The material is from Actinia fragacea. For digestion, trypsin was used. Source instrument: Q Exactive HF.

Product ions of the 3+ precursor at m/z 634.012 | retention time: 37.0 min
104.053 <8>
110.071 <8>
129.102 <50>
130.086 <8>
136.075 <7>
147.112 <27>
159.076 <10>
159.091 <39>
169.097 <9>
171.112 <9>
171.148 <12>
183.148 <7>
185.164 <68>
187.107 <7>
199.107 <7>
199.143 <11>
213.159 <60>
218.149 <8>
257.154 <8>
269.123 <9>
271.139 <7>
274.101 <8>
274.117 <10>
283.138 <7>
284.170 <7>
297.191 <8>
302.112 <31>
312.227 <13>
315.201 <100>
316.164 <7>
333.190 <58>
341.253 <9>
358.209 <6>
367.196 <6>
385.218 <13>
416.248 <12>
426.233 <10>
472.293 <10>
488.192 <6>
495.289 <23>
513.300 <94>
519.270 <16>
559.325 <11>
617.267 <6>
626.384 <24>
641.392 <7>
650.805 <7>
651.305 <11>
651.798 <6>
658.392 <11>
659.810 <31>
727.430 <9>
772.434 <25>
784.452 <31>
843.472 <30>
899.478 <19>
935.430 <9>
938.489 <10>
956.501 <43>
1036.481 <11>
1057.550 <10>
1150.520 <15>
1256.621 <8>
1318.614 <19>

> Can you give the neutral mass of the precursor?
Neutral mass: 1899.014 Da; formula: (m/z − 1.00728) × 3.

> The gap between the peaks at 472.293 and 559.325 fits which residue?
For a gap of 87.032, the match is serine (S), with residue mass 87.032.

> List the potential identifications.
KVIMSVGGATGDGTLPTPAK - high

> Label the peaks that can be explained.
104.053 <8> imm. M
110.071 <8> none
129.102 <50> y1-H2O
130.086 <8> y1-NH3
136.075 <7> none
147.112 <27> y1
159.076 <10> TG internal
159.091 <39> none
169.097 <9> PA internal
171.112 <9> PT-CO internal
171.148 <12> none
183.148 <7> none
185.164 <68> none
187.107 <7> SV internal
199.107 <7> PT internal
199.143 <11> none
213.159 <60> none
218.149 <8> y2
257.154 <8> y5²⁺
269.123 <9> none
271.139 <7> none
274.101 <8> TGD internal
274.117 <10> none
283.138 <7> none
284.170 <7> none
297.191 <8> y3-H2O
302.112 <31> none
312.227 <13> none
315.201 <100> y3
316.164 <7> none
333.190 <58> none
341.253 <9> b3
358.209 <6> b7²⁺
367.196 <6> PTPA internal
385.218 <13> none
416.248 <12> y4
426.233 <10> none
472.293 <10> b4
488.192 <6> none
495.289 <23> y5-H2O
513.300 <94> y5
519.270 <16> none
559.325 <11> b5
617.267 <6> none
626.384 <24> y6
641.392 <7> none
650.805 <7> none
651.305 <11> none
651.798 <6> none
658.392 <11> b6
659.810 <31> none
727.430 <9> y7
772.434 <25> b8
784.452 <31> y8
843.472 <30> b9
899.478 <19> y9
935.430 <9> none
938.489 <10> y10-H2O
956.501 <43> y10
1036.481 <11> none
1057.550 <10> y11
1150.520 <15> none
1256.621 <8> b14-H2O
1318.614 <19> none
Probable second peptide in the scan: VLVVGNPANTNC[Carbamidomethyl]YITHK, 3+, precursor 634.00. Ions: 213.16 (b2); 284.17 (y2); 312.23 (b3); 385.22 (y3); 935.43 (y7); 1036.48 (y8); 1150.52 (y9); 1318.61 (y11)